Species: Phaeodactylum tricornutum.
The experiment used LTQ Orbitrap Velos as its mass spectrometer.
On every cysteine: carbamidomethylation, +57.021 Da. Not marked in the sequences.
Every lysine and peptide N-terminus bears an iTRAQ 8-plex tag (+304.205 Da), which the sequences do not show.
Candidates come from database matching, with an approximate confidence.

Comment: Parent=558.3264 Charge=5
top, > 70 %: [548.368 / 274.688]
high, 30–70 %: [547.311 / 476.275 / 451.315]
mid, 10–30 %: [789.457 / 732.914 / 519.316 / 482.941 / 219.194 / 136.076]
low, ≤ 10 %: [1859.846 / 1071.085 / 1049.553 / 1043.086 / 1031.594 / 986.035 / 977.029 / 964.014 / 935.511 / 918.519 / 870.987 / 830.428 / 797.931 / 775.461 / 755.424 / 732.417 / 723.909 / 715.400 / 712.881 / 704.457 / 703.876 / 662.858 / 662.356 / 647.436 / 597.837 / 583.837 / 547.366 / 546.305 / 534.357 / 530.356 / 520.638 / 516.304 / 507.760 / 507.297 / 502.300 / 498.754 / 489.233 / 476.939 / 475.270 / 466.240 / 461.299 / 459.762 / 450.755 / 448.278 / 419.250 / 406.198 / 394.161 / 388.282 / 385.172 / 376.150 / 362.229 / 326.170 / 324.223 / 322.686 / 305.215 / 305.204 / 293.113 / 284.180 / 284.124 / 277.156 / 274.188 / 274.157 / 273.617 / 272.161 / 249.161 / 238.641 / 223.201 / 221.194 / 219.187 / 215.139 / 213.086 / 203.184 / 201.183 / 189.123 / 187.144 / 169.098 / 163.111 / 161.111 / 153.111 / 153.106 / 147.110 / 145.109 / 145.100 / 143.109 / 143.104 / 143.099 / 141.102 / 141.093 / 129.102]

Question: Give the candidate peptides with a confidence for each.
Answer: GGGAPADTTKLYETLGVPK, probability 99%

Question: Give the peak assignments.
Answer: 451.315 = y1 | 548.368 = y2 | 274.688 = y2 2+ | 647.436 = y3 | 324.223 = y3 2+ | 704.457 = y4 | 362.229 = b1 | 419.250 = b2 | 476.275 = b3 | 547.311 = b4 | 715.400 = b6 | 830.428 = b7 | 732.914 = b10 2+ | 789.457 = b11 2+ | 870.987 = b12 2+ | 935.511 = b13 2+ | 986.035 = b14 2+ | 1071.085 = b16 2+ | 530.356 = y2-H2O | 723.909 = b10-H2O 2+ | 977.029 = b14-H2O 2+ | 448.278 = a3 | 519.316 = a4 | 141.102 = int(AP-CO) | 169.098 = int(AP) | 187.144 = int(TL-CO) | 215.139 = int(TL) | 249.161 = int(LY-CO) | 272.161 = int(TLG) | 277.156 = int(LY) | 284.124 = int(PAD) | 293.113 = int(YE) | 376.150 = int(YET-H2O) | 385.172 = int(PADT) | 394.161 = int(YET) | 406.198 = int(LYE) | 534.357 = int(TK) | 918.519 = int(PADTTK) | 136.076 = Imm-Y | 305.215 = intact tag

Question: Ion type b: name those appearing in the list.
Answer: b1, b2, b3, b4, b6, b7, b10, b11, b12, b13, b14 and b16.

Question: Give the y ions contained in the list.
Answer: y1, y2, y3 and y4.

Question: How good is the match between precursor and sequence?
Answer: The computed m/z is 558.3262; the error is therefore +0.4 ppm.